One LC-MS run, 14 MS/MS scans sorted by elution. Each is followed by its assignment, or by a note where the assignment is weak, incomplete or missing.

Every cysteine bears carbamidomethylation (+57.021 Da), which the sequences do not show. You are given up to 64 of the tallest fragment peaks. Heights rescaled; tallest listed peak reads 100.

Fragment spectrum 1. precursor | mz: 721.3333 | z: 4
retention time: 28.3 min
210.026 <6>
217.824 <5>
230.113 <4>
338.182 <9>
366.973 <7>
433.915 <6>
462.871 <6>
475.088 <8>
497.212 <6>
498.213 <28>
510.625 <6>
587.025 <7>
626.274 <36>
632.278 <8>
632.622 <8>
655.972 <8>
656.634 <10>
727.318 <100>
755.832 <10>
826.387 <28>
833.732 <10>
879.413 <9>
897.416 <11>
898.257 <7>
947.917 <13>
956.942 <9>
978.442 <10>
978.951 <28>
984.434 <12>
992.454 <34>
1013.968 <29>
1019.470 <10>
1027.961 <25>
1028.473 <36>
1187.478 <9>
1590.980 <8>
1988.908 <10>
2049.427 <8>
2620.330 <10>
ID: SGTHNMYREYRDLTTSAAVTQCYR via the M+2 peak
Est. probability: 0.90
Modified residues: only the fixed ones
Annotated peaks: {"338.182": "y2", "498.213": "y3", "626.274": "y4", "727.318": "y5", "826.387": "y6", "897.416": "y7", "497.212": "b5", "755.832": "b12²⁺", "956.942": "b16²⁺", "992.454": "b17²⁺", "1027.961": "b18²⁺", "879.413": "y7-H2O", "947.917": "b16-H2O²⁺", "1019.470": "b18-NH3²⁺", "230.113": "int. TQ"}

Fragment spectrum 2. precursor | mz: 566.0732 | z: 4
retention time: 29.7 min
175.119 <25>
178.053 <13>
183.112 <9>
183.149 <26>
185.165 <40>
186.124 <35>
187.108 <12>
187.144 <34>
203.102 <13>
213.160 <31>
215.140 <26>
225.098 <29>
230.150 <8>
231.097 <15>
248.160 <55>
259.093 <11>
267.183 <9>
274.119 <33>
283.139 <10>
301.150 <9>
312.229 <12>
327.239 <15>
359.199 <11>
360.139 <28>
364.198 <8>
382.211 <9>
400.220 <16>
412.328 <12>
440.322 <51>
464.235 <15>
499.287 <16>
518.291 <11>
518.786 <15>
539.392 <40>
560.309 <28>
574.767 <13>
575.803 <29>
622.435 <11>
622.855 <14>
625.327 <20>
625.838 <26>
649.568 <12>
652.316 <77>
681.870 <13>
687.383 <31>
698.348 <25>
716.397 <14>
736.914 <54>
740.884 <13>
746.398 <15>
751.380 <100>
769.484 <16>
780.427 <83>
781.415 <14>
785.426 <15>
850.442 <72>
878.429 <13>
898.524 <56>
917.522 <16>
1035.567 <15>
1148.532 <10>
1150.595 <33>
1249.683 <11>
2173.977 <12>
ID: KVVIVTEELVDGKVVSTSETK via the M+1 peak
Est. probability: 0.50
Alternatives: KVVIVTEEIVDGKVVSTSETK via the M+1 peak - 0.50
Annotated peaks (top candidate): {"248.160": "y2", "464.235": "y4", "652.316": "y6", "751.380": "y7", "850.442": "y8", "1035.567": "y10", "518.291": "y10²⁺", "1150.595": "y11", "575.803": "y11²⁺", "625.327": "y12²⁺", "681.870": "y13²⁺", "746.398": "y14²⁺", "327.239": "b3", "440.322": "b4", "539.392": "b5", "769.484": "b7", "898.524": "b8", "230.150": "y2-H2O", "622.435": "b6-H2O", "412.328": "a4", "185.165": "int. VI-CO", "186.124": "int. GK", "187.108": "int. VS", "203.102": "int. TE-CO", "213.160": "int. VI", "231.097": "int. TE", "259.093": "int. EE", "301.150": "int. DGK", "312.229": "int. VVI", "360.139": "int. TEE", "400.220": "int. VDGK"}

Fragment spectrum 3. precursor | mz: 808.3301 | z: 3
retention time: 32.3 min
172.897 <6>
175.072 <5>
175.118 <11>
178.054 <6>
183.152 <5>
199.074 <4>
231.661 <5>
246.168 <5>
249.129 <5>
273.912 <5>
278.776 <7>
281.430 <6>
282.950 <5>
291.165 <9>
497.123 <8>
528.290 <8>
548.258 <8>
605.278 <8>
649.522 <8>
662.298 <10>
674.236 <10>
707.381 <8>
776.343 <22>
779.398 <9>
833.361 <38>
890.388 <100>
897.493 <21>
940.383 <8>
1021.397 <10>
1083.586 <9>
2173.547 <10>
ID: SGGGGGMGMGSSRFSSMGGGGGGGGGAMR via the M+2 peak
Est. probability: 0.90
Modified residues: none
Annotated peaks: {"175.118": "y1", "548.258": "y6", "605.278": "y7", "662.298": "y8", "776.343": "y10", "833.361": "y11", "890.388": "y12", "674.236": "b9-H2O"}

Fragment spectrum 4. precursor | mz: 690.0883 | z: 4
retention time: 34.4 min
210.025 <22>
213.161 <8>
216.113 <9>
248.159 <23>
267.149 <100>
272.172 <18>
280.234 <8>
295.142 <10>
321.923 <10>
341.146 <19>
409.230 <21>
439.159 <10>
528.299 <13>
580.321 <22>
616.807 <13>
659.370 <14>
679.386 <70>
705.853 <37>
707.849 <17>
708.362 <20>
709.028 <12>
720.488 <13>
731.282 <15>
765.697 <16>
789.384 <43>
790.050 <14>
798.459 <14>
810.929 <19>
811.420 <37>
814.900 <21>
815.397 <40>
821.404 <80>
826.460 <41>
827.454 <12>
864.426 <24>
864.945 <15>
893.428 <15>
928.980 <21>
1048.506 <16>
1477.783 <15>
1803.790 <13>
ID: FFPAGDEHKVVDYNGERTLEGFTK via the M+1 peak
Est. probability: 0.60
Annotated peaks: {"248.159": "y2", "707.849": "y12²⁺", "814.900": "y14²⁺", "864.426": "y15²⁺", "821.404": "y22³⁺", "295.142": "b2", "267.149": "a2", "341.146": "int. PAGD", "439.159": "int. GDEH", "815.397": "y14²⁺ M+1"}

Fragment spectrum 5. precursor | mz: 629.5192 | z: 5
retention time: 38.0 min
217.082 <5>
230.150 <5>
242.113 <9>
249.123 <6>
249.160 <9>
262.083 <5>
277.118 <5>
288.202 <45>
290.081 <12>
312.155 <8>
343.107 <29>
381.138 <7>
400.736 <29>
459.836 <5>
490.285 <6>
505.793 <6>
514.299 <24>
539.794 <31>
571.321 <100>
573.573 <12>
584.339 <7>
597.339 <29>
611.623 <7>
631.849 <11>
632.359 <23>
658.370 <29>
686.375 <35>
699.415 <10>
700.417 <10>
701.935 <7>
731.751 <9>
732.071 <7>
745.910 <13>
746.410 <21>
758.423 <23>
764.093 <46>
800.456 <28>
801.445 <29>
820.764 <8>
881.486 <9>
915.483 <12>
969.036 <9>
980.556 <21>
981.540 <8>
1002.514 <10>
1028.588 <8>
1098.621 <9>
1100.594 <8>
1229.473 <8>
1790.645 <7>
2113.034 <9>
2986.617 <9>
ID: EACESFEPGSIHYRPVAIALDTKGPEIR via the M+1 peak
Est. probability: 0.90
Modified residues: only the fixed ones
Annotated peaks: {"288.202": "y2", "514.299": "y4", "571.321": "y5", "699.415": "y6", "800.456": "y7", "400.736": "y7²⁺", "915.483": "y8", "1028.588": "y9", "731.751": "y20³⁺", "764.093": "y21³⁺", "505.793": "y9-H2O²⁺", "343.107": "b3-H2O", "217.082": "int. ES", "230.150": "int. TK", "242.113": "int. PGS", "249.123": "int. FE-CO", "262.083": "int. CE-CO", "277.118": "int. FE", "290.081": "int. CE", "700.417": "y6 M+1"}

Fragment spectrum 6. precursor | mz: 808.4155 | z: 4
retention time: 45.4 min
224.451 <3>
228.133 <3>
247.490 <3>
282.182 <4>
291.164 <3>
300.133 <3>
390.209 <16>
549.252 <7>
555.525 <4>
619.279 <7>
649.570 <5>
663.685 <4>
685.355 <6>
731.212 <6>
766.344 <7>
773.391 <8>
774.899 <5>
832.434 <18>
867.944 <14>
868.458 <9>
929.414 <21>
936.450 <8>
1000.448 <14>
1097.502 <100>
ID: MKEIAEAYLGKTVNNAVVTVPAYFNDSQR via the M+2 peak
Est. probability: 0.40
Alternatives: MKEIAEAYLGKTVNN[Deamidated]AVVTVPAYFNDSQR via the M+1 peak - 0.20; MKEIAEAYLGKTITNAVVTVPAYFNDSQR via the M+1 peak - 0.20; MKEIAEAYLGKTVN[Deamidated]NAVVTVPAYFNDSQR via the M+1 peak - 0.10
Annotated peaks (top candidate): {"390.209": "y3", "619.279": "y5", "766.344": "y6", "929.414": "y7", "1000.448": "y8", "1097.502": "y9", "549.252": "y9²⁺", "773.391": "b7", "936.450": "b8", "774.899": "b14²⁺"}

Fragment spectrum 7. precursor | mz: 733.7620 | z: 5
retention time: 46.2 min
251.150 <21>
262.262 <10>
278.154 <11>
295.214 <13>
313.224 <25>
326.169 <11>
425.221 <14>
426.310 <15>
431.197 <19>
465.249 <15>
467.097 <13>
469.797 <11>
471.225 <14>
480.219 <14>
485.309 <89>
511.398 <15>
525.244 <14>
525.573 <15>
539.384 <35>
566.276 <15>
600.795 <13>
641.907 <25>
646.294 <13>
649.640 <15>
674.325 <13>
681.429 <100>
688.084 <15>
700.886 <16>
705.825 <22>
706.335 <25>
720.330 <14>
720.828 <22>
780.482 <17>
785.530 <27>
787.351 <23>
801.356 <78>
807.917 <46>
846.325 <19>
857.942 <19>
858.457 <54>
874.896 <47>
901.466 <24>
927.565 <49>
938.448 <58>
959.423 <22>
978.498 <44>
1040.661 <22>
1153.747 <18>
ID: HIVDNRVHCCFYFISPFGHGLKPLDVEFMK via the M+2 peak
Est. probability: 0.90
Modified residues: only the fixed ones
Annotated peaks: {"278.154": "y2", "425.221": "y3", "978.498": "y8", "857.942": "y15²⁺", "901.466": "y16²⁺", "251.150": "b2", "465.249": "b4", "566.276": "b9²⁺", "646.294": "b10²⁺", "431.197": "b10³⁺", "480.219": "b11³⁺", "801.356": "b12²⁺", "874.896": "b13²⁺", "326.169": "int. PLD"}

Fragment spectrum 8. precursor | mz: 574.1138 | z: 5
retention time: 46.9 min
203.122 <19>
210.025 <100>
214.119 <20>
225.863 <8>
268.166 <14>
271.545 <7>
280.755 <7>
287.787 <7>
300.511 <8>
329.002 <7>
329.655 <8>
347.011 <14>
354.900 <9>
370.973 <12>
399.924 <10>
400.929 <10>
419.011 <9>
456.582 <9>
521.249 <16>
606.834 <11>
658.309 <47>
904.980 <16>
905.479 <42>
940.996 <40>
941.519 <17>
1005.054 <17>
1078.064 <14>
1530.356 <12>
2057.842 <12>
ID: NVVMPAVFKAPIRPDIVNFVHTNMR via the M+1 peak
Est. probability: 0.50
Alternatives: NVVMPAVFKAPIRPDIVN[Deamidated]FVHTNMR - 0.10
Annotated peaks (top candidate): {"521.249": "y4", "658.309": "y5", "329.655": "y5²⁺", "904.980": "y15²⁺", "1078.064": "y18²⁺", "214.119": "b2", "268.166": "int. PAV", "905.479": "y15²⁺ M+1"}

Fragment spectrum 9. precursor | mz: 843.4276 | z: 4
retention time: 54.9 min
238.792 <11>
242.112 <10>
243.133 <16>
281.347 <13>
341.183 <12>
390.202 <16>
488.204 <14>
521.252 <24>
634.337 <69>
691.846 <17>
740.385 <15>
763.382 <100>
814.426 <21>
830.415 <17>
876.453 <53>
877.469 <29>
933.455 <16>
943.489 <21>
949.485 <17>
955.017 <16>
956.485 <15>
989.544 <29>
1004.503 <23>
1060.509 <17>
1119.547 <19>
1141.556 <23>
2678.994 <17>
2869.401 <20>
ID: STAQYDASEIKGSIKGLGTDEEVLIEIVCSR via the M+2 peak
Est. probability: 0.55
Annotated peaks: {"521.252": "y4", "634.337": "y5", "763.382": "y6", "876.453": "y7", "989.544": "y8", "242.112": "b3-H2O", "243.133": "int. EI"}

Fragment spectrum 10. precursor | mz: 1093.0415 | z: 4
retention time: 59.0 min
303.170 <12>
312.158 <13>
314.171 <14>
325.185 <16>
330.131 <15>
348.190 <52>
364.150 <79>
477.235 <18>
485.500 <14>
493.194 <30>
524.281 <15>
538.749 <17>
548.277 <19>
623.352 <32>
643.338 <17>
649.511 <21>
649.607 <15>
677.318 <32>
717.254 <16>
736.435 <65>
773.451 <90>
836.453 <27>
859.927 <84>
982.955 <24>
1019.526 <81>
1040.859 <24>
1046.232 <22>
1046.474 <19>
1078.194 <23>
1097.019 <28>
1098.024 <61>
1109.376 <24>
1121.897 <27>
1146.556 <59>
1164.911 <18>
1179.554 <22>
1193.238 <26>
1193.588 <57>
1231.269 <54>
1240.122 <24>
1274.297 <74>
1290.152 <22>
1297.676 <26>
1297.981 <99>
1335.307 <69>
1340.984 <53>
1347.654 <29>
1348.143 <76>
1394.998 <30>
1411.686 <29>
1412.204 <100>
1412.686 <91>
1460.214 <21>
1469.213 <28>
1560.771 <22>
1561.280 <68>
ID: AIYEAELSELQGQIKDTSVVVEMDNSRNLDMDSIVAEVR via the M+2 peak
Est. probability: 0.90
Modified residues: none
Annotated peaks: {"773.451": "y7", "1019.526": "y9", "859.927": "y15²⁺", "982.955": "y17²⁺", "1097.019": "y19²⁺", "1146.556": "y20²⁺", "1347.654": "y24²⁺", "1411.686": "y25²⁺", "1193.238": "y32³⁺", "1394.998": "y37³⁺", "348.190": "b3", "477.235": "b4", "548.277": "b5", "677.318": "b6", "1560.771": "b28²⁺", "1040.859": "b28³⁺", "1193.588": "b22-NH3²⁺", "314.171": "int. AEL", "330.131": "int. EAE", "364.150": "int. YEA", "493.194": "int. YEAE", "1561.280": "b28²⁺ M+1"}

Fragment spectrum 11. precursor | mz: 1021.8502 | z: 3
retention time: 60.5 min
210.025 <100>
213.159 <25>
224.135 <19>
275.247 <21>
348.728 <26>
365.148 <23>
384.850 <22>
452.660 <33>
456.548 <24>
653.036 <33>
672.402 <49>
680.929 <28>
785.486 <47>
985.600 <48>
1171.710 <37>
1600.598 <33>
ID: VLVDMSKTQ[Deamidated]DDEVGDGTTSVTVLAAELLR
Est. probability: 0.45
Alternatives: VLVDMSKTQDDEVGDGTTSVTVLAAELLR via the M+1 peak - 0.10
Annotated peaks (top candidate): {"672.402": "y6", "785.486": "y7", "985.600": "y9", "1171.710": "y11", "213.159": "b2"}

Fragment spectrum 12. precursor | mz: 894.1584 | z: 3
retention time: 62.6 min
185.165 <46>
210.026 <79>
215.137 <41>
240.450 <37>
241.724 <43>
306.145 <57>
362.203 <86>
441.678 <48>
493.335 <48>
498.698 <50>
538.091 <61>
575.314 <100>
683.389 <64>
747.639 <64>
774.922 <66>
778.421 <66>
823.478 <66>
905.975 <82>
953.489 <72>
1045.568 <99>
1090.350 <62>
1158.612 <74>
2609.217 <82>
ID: SAFYKILLEQQSLLVEELGGVSQK via the M+1 peak
Est. probability: 0.60
Annotated peaks: {"362.203": "y3", "575.314": "y6", "306.145": "b3", "823.478": "b7"}

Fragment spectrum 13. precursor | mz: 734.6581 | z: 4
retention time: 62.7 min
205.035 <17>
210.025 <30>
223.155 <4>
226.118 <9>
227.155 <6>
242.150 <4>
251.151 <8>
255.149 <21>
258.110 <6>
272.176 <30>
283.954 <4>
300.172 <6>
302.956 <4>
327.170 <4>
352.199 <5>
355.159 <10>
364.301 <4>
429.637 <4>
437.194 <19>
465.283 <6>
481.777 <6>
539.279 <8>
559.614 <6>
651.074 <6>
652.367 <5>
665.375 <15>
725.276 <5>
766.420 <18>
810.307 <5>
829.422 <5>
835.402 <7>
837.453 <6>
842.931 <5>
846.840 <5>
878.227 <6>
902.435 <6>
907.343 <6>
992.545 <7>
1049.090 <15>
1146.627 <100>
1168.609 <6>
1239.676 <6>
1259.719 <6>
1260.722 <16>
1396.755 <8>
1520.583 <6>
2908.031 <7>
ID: WLPAGEALLQMITIHLPSPVTAQKYR via the M+2 peak
Est. probability: 0.55
Alternatives: WLPAGEALLQ[Deamidated]MITIHLPSPVTAQKYR via the M+1 peak - 0.30
Annotated peaks (top candidate): {"665.375": "y5", "766.420": "y6", "481.777": "y8²⁺", "1146.627": "y10", "1259.719": "y11", "1396.755": "y12", "300.172": "b2", "272.176": "a2", "226.118": "int. PAG", "258.110": "int. AGE", "352.199": "int. TIH", "355.159": "int. PAGE", "465.283": "int. ITIH", "1260.722": "y11 M+1"}

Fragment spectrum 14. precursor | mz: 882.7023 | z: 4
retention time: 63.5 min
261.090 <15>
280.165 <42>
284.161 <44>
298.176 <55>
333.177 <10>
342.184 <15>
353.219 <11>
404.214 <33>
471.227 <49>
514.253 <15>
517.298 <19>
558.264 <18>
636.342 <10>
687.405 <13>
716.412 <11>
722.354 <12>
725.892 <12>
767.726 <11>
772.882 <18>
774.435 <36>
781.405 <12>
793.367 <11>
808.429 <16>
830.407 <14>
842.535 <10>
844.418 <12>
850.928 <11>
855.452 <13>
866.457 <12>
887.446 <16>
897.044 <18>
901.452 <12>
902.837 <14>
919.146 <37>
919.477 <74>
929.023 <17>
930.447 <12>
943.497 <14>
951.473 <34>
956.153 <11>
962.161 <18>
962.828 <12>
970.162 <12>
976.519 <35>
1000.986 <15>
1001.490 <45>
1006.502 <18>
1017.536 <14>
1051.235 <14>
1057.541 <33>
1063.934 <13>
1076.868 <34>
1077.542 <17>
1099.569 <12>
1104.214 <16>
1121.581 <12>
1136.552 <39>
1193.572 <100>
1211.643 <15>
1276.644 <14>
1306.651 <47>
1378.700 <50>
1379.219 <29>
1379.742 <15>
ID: ITSPLMEPSSIEKIVEIDTHIGCAMSGLIADAK via the M+1 peak
Est. probability: 0.99
Modified residues: only the fixed ones
Annotated peaks: {"333.177": "y3", "404.214": "y4", "517.298": "y5", "687.405": "y7", "774.435": "y8", "976.519": "y10", "1136.552": "y11", "1193.572": "y12", "1306.651": "y13", "722.354": "y14²⁺", "772.882": "y15²⁺", "830.407": "y16²⁺", "951.473": "y18²⁺", "1000.986": "y19²⁺", "1057.541": "y20²⁺", "1121.581": "y21²⁺", "919.146": "y26³⁺", "962.161": "y27³⁺", "284.161": "b3-H2O", "280.165": "int. SPL-H2O", "298.176": "int. SPL", "342.184": "int. PLM", "471.227": "int. PLME", "514.253": "int. PSSIE", "919.477": "y26³⁺ M+1", "1001.490": "y19²⁺ M+1"}

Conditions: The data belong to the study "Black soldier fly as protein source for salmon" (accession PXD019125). The sample was taken from Salmo salar. The study tested how diets with graded levels of black soldier fly larvae meal or paste, replacing part of the protein of a fishmeal and plant protein control diet, affect gut health, immune response and the skin mucus proteome of pre-smolt Atlantic salmon. Seven diets (two controls, three larvae meal levels, two larvae paste levels) were fed to triplicate tanks for seven weeks, and skin mucus from three fish per diet was analysed by label-free proteomics. Experimental condition: material: skin mucus; time: 7 weeks of feeding. Protein cleavage by trypsin. Peptides were fragmented with HCD and the spectra were recorded on Q Exactive.